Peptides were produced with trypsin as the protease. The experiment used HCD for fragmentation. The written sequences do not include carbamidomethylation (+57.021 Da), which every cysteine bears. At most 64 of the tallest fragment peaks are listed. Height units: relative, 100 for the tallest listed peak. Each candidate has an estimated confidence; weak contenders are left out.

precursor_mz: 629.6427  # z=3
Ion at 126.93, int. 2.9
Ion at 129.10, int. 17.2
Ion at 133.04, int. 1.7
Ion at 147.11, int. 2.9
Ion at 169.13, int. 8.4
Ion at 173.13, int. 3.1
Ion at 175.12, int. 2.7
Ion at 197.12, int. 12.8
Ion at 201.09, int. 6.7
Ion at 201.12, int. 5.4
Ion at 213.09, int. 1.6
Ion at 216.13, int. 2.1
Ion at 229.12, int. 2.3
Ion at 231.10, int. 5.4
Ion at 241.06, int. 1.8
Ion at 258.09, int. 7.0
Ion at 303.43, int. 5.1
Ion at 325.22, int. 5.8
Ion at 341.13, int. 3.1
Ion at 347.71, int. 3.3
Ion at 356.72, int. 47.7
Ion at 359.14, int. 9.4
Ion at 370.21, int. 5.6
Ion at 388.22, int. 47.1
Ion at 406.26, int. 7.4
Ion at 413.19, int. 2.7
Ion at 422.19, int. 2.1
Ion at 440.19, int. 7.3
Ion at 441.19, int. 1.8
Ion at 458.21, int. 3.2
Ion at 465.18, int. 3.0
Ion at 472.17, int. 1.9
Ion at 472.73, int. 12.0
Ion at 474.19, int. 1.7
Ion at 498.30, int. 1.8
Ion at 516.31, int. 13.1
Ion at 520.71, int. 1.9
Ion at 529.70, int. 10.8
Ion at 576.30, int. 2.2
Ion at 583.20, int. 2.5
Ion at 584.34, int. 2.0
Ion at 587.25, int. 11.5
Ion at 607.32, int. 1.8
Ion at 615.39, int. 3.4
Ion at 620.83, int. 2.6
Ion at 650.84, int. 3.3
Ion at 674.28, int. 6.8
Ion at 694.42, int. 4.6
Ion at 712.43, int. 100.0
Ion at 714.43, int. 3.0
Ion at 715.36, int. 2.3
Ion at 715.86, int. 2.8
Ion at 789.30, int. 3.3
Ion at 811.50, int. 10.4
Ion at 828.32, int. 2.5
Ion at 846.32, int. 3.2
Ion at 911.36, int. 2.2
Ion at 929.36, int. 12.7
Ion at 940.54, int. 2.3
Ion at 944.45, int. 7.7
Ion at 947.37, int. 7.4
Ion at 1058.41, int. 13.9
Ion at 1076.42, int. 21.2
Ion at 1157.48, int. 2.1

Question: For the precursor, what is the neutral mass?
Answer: 1885.906 Da, found by subtracting 1.00728 from the m/z and multiplying the difference by 3.

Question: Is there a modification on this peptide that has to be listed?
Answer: Yes, as follows: deamidation on N7.

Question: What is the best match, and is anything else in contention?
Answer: CPTVESN[Deamidated]GTEVPVKPGSK
Posterior probability: 0.95

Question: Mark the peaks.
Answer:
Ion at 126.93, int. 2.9 ?
Ion at 129.10, int. 17.2 y1-18
Ion at 133.04, int. 1.7 a1
Ion at 147.11, int. 2.9 y1
Ion at 169.13, int. 8.4 ?
Ion at 173.13, int. 3.1 internal TV-28
Ion at 175.12, int. 2.7 ?
Ion at 197.12, int. 12.8 ?
Ion at 201.09, int. 6.7 ?
Ion at 201.12, int. 5.4 internal TV
Ion at 213.09, int. 1.6 internal TE-18
Ion at 216.13, int. 2.1 y2-18
Ion at 229.12, int. 2.3 internal VE
Ion at 231.10, int. 5.4 internal TE
Ion at 241.06, int. 1.8 ?
Ion at 258.09, int. 7.0 b2
Ion at 303.43, int. 5.1 ?
Ion at 325.22, int. 5.8 internal PVK
Ion at 341.13, int. 3.1 b3-18
Ion at 347.71, int. 3.3 y7-18^2
Ion at 356.72, int. 47.7 y7^2
Ion at 359.14, int. 9.4 b3
Ion at 370.21, int. 5.6 y4-18
Ion at 388.22, int. 47.1 y4
Ion at 406.26, int. 7.4 y8^2
Ion at 413.19, int. 2.7 ?
Ion at 422.19, int. 2.1 ?
Ion at 440.19, int. 7.3 b4-18
Ion at 441.19, int. 1.8 ?
Ion at 458.21, int. 3.2 b4
Ion at 465.18, int. 3.0 ?
Ion at 472.17, int. 1.9 ?
Ion at 472.73, int. 12.0 ?
Ion at 474.19, int. 1.7 ?
Ion at 498.30, int. 1.8 y5-18
Ion at 516.31, int. 13.1 y5
Ion at 520.71, int. 1.9 ?
Ion at 529.70, int. 10.8 ?
Ion at 576.30, int. 2.2 y17^3
Ion at 583.20, int. 2.5 ?
Ion at 584.34, int. 2.0 ?
Ion at 587.25, int. 11.5 b5
Ion at 607.32, int. 1.8 y12^2
Ion at 615.39, int. 3.4 y6
Ion at 620.83, int. 2.6 ?
Ion at 650.84, int. 3.3 y13^2
Ion at 674.28, int. 6.8 b6
Ion at 694.42, int. 4.6 y7-18
Ion at 712.43, int. 100.0 y7
Ion at 714.43, int. 3.0 ?
Ion at 715.36, int. 2.3 y14^2
Ion at 715.86, int. 2.8 y14^2 13C
Ion at 789.30, int. 3.3 b7
Ion at 811.50, int. 10.4 y8
Ion at 828.32, int. 2.5 b8-18
Ion at 846.32, int. 3.2 b8
Ion at 911.36, int. 2.2 ?
Ion at 929.36, int. 12.7 b9-18
Ion at 940.54, int. 2.3 y9
Ion at 944.45, int. 7.7 ?
Ion at 947.37, int. 7.4 b9
Ion at 1058.41, int. 13.9 b10-18
Ion at 1076.42, int. 21.2 b10
Ion at 1157.48, int. 2.1 b11-18